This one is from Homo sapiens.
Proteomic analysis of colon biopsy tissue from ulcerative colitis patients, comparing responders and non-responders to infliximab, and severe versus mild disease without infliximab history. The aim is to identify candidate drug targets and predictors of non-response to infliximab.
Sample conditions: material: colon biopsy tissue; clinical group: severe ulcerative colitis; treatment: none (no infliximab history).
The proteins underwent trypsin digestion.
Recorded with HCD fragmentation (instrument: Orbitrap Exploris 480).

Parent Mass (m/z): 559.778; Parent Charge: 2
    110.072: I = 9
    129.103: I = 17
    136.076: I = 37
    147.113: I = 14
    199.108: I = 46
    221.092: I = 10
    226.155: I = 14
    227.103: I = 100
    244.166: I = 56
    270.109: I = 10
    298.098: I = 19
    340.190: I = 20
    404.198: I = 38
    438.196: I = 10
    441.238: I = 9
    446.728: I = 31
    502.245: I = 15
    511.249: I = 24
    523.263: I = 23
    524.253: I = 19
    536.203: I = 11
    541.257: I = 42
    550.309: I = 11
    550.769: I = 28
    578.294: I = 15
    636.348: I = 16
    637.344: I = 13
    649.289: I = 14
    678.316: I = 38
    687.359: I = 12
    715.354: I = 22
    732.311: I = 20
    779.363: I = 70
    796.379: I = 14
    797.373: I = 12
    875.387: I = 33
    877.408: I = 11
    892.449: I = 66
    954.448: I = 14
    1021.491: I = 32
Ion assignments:
147.113 y1
244.166 y2
404.198 y3
541.257 y4
678.316 y5
779.363 y6
892.449 y7
446.728 y7²⁺
1021.491 y8
511.249 y8²⁺
227.103 b2
340.190 b3
441.238 b4
578.294 b5
715.354 b6
875.387 b7
438.196 b7²⁺
129.103 y1-H2O
226.155 y2-H2O
502.245 y8-H2O²⁺
199.108 a2
687.359 a6
550.769 prec-H2O²⁺
298.098 int HC(+57.02)
536.203 int THHC(+57.02)
110.072 imm. H
Plausible peptides:
1. PEITHHC(+57.02)PK (near certain, 99%)
PTMs: carbamidomethylation on C7 | Monoisotopic mass: 1117.5339 Da | Intensity explained: 78% | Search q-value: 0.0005 | Taxon: Homo sapiens | Residues whose order the peaks leave open: none